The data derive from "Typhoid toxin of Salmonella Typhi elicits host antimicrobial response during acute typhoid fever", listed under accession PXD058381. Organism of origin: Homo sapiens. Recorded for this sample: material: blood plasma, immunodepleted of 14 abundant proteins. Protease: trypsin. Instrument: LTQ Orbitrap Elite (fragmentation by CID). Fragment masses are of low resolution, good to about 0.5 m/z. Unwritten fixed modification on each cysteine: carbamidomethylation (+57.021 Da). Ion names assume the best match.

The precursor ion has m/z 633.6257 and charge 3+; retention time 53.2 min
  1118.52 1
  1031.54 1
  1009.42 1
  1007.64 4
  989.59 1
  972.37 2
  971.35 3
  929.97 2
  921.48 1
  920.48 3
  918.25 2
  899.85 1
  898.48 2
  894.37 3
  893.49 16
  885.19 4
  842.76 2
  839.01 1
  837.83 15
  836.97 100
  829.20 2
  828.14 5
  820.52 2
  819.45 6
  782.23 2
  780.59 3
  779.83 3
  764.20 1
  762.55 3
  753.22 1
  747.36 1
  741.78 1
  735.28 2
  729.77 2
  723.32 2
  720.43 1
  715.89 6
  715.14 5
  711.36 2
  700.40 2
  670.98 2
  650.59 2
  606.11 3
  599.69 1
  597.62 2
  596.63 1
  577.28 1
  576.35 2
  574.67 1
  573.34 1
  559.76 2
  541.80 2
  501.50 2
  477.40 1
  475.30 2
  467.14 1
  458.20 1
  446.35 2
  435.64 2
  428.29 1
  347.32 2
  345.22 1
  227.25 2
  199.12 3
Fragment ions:
606.11 → y5
779.83 → y12^2
836.97 → y13^2
893.49 → y14^2
227.25 → b2
501.50 → b8^2
199.12 → a2
Peptide candidates:
1. ILNEMRDQ(deam)YEQMAEK (55%)
2. ILN(deam)EMRDQYEQMAEK (30%)
3. anything else (15%)
These differ only in where the modification sits.
Source protein: Keratin, type I cytoskeletal 16 (KRT16, P08779) | Species: Homo sapiens | Measured neutral mass: 1897.855 Da